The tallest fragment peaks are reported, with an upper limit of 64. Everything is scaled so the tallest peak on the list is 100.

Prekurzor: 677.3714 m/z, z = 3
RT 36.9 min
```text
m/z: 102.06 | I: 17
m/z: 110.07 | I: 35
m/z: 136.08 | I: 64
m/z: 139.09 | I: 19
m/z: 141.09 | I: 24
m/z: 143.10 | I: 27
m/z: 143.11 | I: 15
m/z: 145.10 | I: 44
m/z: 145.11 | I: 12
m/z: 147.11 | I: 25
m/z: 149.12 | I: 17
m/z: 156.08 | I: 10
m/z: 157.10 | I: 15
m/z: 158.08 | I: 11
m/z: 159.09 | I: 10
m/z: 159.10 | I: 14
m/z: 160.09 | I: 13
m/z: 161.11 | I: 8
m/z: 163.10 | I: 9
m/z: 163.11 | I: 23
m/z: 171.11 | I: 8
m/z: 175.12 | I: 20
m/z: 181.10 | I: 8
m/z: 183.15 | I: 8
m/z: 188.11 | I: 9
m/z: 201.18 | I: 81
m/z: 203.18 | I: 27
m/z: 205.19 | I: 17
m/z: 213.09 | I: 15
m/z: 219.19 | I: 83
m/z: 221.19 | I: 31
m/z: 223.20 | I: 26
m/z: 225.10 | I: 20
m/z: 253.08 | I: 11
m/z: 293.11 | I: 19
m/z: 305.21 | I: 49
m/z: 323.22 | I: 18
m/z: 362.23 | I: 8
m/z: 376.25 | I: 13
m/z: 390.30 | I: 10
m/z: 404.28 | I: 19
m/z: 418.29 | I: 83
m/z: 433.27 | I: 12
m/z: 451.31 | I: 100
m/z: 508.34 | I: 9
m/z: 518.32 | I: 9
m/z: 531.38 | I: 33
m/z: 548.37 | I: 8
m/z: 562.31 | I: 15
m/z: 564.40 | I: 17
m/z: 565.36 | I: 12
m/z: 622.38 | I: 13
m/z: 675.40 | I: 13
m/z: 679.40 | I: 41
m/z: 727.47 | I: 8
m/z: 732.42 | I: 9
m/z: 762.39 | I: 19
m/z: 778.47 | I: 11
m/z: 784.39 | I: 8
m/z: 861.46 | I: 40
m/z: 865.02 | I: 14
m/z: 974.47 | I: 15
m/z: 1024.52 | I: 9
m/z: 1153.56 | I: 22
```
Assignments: {"451.31": "y1 +K(itraq8)", "508.34": "y2 +G", "565.36": "y3 +G", "622.38": "y4 +G", "679.40": "y5 +G", "778.47": "y6 +V", "362.23": "b1 +(itraq8)-G", "433.27": "b2 +A", "562.31": "b3 +E", "675.40": "b4 +L", "732.42": "b5 +G", "861.46": "b6 +E", "1024.52": "b7 +Y", "1153.56": "b8 +E", "102.06": "imm. E", "136.08": "imm. Y"}
Best candidate: (itraq8)-GAELGEYEVVGGGGK(itraq8), probability 0.99
Modified residues: an iTRAQ 8-plex tag on the N-terminus and an iTRAQ 8-plex tag on K15; Elemental formula: C75[13C]14H144N22[15N]2O29; Theoretical neutral mass: 2029.0941 Da; Precursor mass error: -0.9 ppm; Explained intensity: 28%; Source protein: Synapse-associated protein 1 (C7M84_012475, A0A3R7Q5T6); Location: 155-169; Precursor neutral mass: 2029.092 Da; Peptide ends: one end was not made by the enzyme; Order taken from the database: none

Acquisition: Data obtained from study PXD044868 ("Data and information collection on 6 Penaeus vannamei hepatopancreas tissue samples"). The biological source of the sample is Penaeus vannamei. Conditions of this sample: material: hepatopancreas; treatment: white spot syndrome virus infection; time: 12 h post infection. Proteins were digested with trypsin. The instrument used was Q Exactive HF.